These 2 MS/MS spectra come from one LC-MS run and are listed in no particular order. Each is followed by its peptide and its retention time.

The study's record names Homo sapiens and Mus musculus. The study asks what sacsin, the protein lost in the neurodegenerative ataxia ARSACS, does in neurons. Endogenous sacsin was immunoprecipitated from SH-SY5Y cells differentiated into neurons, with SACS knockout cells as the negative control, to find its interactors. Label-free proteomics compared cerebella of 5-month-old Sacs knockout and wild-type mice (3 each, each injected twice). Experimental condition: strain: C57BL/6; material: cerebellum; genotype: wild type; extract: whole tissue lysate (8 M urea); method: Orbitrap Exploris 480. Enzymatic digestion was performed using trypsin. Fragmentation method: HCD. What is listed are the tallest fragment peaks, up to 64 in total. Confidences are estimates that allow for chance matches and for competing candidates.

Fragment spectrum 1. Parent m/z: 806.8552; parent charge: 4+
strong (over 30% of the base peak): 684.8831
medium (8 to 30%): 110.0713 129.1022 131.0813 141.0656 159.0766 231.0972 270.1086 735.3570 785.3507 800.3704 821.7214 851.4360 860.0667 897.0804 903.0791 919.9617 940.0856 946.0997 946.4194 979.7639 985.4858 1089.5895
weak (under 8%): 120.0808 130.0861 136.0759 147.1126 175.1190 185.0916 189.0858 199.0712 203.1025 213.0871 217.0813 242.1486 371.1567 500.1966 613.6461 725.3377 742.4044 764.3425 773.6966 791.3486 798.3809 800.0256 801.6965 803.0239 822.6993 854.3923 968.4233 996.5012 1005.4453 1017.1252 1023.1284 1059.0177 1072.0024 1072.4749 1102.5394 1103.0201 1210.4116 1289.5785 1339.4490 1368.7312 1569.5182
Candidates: {"ASETEEN[Deamidated]GSDSFMHSMDPQLERQVETIR": "high"}
Peak annotations: 110.0713 = imm H, 120.0808 = imm F, 131.0813 = a2, 141.0656 = b2-H2O, 159.0766 = b2, 175.1190 = y1, 185.0916 = int. DP-CO, 189.0858 = int. SE-CO, 199.0712 = int. SE-H2O, 203.1025 = int. ET-CO, 213.0871 = int. DP, 217.0813 = int. SE, 231.0972 = int. ET, 242.1486 = int. QL, 270.1086 = b3-H2O, 371.1567 = b4-H2O, 500.1966 = b5-H2O, 613.6461 = y15+++, 684.8831 = y11++, 735.3570 = y18+++, 742.4044 = y12++, 773.6966 = y19+++, 821.7214 = y21+++, 851.4360 = y14++, 860.0667 = y22+++, 903.0791 = y23+++, 919.9617 = y15++, 946.0997 = y24+++, 979.7639 = y25+++, 985.4858 = y16++, 1059.0177 = y17++, 1102.5394 = y18++, 1289.5785 = y22++
Recorded at 56.3 min

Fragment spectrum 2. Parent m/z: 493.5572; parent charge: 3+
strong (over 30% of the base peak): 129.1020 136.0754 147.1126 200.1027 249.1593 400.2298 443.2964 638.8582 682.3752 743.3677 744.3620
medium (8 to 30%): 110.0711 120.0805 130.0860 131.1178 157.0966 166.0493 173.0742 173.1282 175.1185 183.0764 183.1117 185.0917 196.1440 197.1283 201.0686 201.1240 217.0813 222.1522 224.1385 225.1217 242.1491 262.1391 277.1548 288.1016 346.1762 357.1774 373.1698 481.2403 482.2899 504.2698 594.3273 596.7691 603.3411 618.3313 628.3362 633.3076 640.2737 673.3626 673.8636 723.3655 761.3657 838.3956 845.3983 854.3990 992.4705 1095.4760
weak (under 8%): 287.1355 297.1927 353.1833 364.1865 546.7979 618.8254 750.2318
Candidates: {"AQSPCFGDDDPAKK": "very high"}
Peak annotations: 120.0805 = imm F, 129.1020 = y1-H2O, 130.0860 = y1-NH3, 147.1126 = y1, 183.0764 = b2-NH3, 200.1027 = b2, 222.1522 = y4++, 287.1355 = b3, 288.1016 = int. SPC, 297.1927 = int. PAK, 443.2964 = y4, 596.7691 = y11++, 845.3983 = y8, 992.4705 = y9, 1095.4760 = y10
Recorded at 21.4 min